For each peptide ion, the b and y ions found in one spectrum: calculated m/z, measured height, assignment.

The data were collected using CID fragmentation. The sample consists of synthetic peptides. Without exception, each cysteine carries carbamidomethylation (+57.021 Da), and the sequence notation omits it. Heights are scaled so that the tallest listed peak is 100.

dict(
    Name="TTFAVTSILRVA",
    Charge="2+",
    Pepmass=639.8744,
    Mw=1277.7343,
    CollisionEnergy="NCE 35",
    masses=np.array([189.123,345.224,421.208,458.309,520.277,538.827,545.816,571.393,589.351,595.351,621.324,658.425,708.356,759.472,821.440,858.541,929.578,934.524,1076.646,1090.625]),
    heights=np.array([2,7,2,11,4,9,100,7,6,89,19,4,2,10,3,4,2,4,4,20]),
    annotation=["y2","y3","b4","y4","b5","y10^2","b10^2","y5","y11^2","b11^2","b6","y6","b7","y7","b8","y8","y9","b9","y10","b10"]
)

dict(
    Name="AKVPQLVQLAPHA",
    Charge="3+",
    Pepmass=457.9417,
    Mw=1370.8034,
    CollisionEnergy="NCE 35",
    masses=np.array([198.106,200.139,227.114,254.648,262.663,299.208,319.205,324.167,368.739,395.204,396.261,424.753,432.769,488.782,489.311,508.288,524.319,537.309,573.356,586.843,636.346,637.403,650.890,735.415,736.472,864.530]),
    heights=np.array([1,13,7,6,2,13,41,20,100,35,10,11,37,2,23,46,19,54,9,29,85,71,1,6,28,3]),
    annotation=["y4^2","b2","y2","y5^2","b5^2","b3","b6^2","y3","b7^2","y4","b4","y8^2","b8^2","y9^2","b9^2","y5","b5","y10^2","b11^2","y11^2","y6","b6","y12^2","y7","b7","b8"]
)

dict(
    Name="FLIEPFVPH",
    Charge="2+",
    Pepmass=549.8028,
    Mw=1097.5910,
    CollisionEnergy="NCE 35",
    masses=np.array([253.130,261.160,298.663,352.198,363.184,374.244,419.727,476.269,499.266,503.286,596.319,725.362,747.408,838.446,846.476,951.530]),
    heights=np.array([20,51,9,1,4,30,17,19,16,56,100,42,2,86,9,33]),
    annotation=["y2","b2","y5^2","y3","y6^2","b3","y7^2","y8^2","y4","b4","y5","y6","b6","y7","b7","y8"]
)

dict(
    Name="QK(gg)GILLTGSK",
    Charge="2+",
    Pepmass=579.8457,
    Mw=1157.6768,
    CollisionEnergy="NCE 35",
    masses=np.array([234.145,253.153,291.166,371.204,392.214,394.747,428.225,505.298,506.793,515.816,541.309,618.382,654.393,731.466,767.477,788.488,868.525,1012.579,1030.625]),
    heights=np.array([6,2,30,6,83,1,2,64,21,11,2,97,2,10,3,100,2,3,1]),
    annotation=["y2","y5^2","y3","b2","y4","y8^2","b3","y5","b9^2","y9^2","b4","y6","b5","y7","b6","y8","b7","b9","y9"]
)

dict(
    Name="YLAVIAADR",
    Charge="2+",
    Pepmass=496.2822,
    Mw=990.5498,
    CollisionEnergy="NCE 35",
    masses=np.array([175.119,277.155,290.146,322.690,348.192,361.183,414.751,432.220,447.260,545.304,560.344,631.381,644.373,702.419,715.410,828.494]),
    heights=np.array([1,40,4,1,23,18,1,37,37,77,19,16,32,5,100,1]),
    annotation=["y1","b2","y2","y6^2","b3","y3","y8^2","y4","b4","y5","b5","b6","y6","b7","y7","y8"]
)

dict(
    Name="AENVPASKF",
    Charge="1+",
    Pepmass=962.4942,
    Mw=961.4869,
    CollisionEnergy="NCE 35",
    masses=np.array([294.181,315.130,381.213,414.198,452.250,511.251,549.303,582.288,648.372,669.320,762.414,797.415]),
    heights=np.array([2,4,4,5,2,1,100,4,5,15,16,5]),
    annotation=["y2","b3","y3","b4","y4","b5","y5","b6","y6","b7","y7","b8"]
)

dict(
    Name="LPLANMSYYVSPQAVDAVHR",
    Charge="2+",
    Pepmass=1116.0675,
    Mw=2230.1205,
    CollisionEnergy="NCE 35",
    masses=np.array([395.265,411.246,482.283,509.308,597.310,640.349,696.379,727.381,767.416,796.397,890.444,895.474,918.939,954.457,992.527,1010.999,1053.507,1059.526,1079.559,1152.576,1178.628,1239.608,1341.691,1464.719,1504.754,1535.756,1591.786,1634.825,1722.827,1749.852,1836.870,1907.907,1919.957]),
    heights=np.array([1,2,16,3,12,4,6,2,8,1,4,3,5,11,70,3,7,12,100,12,39,8,40,1,18,2,23,4,6,5,5,2,3]),
    annotation=["b4","y3","y4","b5","y5","b6","y6","b7","y7","y14^2","b8","y8","y16^2","y17^2","y9","y18^2","b9","y19^2","y10","b10","y11","b11","y12","b13","y13","b14","y14","b15","y15","b16","y16","y17","b18"]
)

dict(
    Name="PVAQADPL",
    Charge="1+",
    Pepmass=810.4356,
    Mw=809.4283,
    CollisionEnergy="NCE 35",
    masses=np.array([268.166,396.224,467.261,543.277,582.288,614.314]),
    heights=np.array([2,7,10,2,100,5]),
    annotation=["b3","b4","b5","y5","b6","y6"]
)

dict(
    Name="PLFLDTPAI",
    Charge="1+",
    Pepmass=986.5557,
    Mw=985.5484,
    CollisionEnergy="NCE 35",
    masses=np.array([300.192,358.213,401.239,471.297,586.324,629.350,687.371,776.419,784.424,855.461]),
    heights=np.array([1,12,8,12,39,4,100,15,9,31]),
    annotation=["y3","b3","y4","b4","b5","y6","b6","y7","b7","b8"]
)

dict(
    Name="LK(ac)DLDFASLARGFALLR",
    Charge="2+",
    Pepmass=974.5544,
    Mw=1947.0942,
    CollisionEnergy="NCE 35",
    masses=np.array([399.224,472.324,552.338,619.393,627.335,661.391,676.414,718.904,774.403,775.446,832.515,845.440,887.499,903.552,918.012,1103.668,1272.695,1321.774,1547.822,1660.906,1773.990]),
    heights=np.array([3,1,1,1,2,100,10,3,1,67,9,1,2,1,2,1,4,2,2,3,8]),
    annotation=["b3","y4","y10^2","y5","b5","y12^2","y6","y13^2","b6","y14^2","y7","b7","b16^2","y8","y16^2","y10","b11","y12","b14","b15","b16"]
)